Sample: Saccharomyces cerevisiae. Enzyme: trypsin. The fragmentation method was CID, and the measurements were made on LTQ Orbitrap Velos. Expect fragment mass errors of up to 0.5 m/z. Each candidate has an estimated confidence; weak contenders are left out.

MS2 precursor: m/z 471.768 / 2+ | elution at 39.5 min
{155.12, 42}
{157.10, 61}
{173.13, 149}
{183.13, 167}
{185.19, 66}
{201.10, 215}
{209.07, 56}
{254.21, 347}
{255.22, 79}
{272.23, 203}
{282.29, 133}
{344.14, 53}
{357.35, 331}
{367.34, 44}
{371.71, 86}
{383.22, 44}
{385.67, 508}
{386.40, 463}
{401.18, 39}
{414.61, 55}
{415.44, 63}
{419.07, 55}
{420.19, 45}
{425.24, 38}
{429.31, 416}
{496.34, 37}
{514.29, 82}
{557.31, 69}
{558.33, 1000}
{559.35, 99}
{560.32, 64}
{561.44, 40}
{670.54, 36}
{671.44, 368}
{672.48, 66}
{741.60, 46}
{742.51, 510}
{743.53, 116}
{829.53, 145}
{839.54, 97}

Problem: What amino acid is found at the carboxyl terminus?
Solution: Arginine [R].

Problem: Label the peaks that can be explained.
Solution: 173.13 = a2 | 183.13 = b2-H2O | 185.19 = y1 | 201.10 = b2 | 254.21 = b3-H2O | 272.23 = b3 | 282.29 = y2 | 367.34 = b4-H2O | 371.71 = y6++ | 415.44 = y7++ | 429.31 = y3 | 496.34 = b5-H2O | 514.29 = b5 | 558.33 = y4 | 559.35 = y4 isotope | 671.44 = y5 | 672.48 = y5 isotope | 742.51 = y6 | 743.53 = y6 isotope | 829.53 = y7

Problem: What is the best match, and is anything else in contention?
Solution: LSAIEFPR[Label:13C(6)15N(4)], probability 99%

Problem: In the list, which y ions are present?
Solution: y1, y2, y3, y4, y5, y6 and y7.

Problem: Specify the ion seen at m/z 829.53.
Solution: Assignment for m/z 829.53: y7, i.e. the last 7 residues (SAIEFPR), charge 1+.